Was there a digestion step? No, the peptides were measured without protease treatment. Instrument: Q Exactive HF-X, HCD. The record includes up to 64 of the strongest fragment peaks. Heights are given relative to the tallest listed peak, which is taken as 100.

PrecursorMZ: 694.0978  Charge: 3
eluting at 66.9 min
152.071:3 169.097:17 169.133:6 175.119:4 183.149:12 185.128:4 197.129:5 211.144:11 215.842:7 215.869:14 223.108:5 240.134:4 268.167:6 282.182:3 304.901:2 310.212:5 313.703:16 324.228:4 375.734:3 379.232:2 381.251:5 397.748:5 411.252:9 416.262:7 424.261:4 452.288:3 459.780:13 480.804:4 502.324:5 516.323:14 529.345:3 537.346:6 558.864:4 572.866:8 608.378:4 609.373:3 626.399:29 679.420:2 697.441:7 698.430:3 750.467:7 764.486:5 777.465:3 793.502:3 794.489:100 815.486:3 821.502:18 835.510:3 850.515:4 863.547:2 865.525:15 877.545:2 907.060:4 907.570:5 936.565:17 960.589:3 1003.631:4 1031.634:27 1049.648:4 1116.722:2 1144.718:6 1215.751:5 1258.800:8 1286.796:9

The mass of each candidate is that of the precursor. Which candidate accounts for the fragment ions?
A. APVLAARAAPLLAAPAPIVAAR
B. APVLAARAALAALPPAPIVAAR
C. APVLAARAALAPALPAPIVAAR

A fits best.

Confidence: 99%
Peak labels:
m/z 169.097: b2
m/z 169.133: int(PV-CO)
m/z 175.119: y1
m/z 183.149: int(PL-CO)
m/z 185.128: int(LA)
m/z 197.129: int(PV)
m/z 211.144: int(PL)
m/z 240.134: int(AAP)
m/z 268.167: b3
m/z 282.182: int(APL)
m/z 310.212: int(PVL)
m/z 313.703: y6++
m/z 324.228: int(PLL)
m/z 375.734: b8++
m/z 379.232: int(PAPI)
m/z 381.251: b4
m/z 397.748: y8++
m/z 411.252: b9++
m/z 416.262: y4
m/z 452.288: b5
m/z 459.780: b10++
m/z 516.323: b11++
m/z 529.345: y5
m/z 572.866: b12++
m/z 608.378: b13++
m/z 609.373: y6-NH3
m/z 626.399: y6
m/z 679.420: b7
m/z 697.441: y7
m/z 750.467: b8
m/z 777.465: y8-NH3
m/z 793.502: a9
m/z 794.489: y8
m/z 821.502: b9
m/z 850.515: y18++
m/z 865.525: y9
m/z 907.060: y19++
m/z 936.565: y10
m/z 1031.634: b11
m/z 1049.648: y11
m/z 1116.722: a12
m/z 1144.718: b12
m/z 1215.751: b13
m/z 1258.800: a14
m/z 1286.796: b14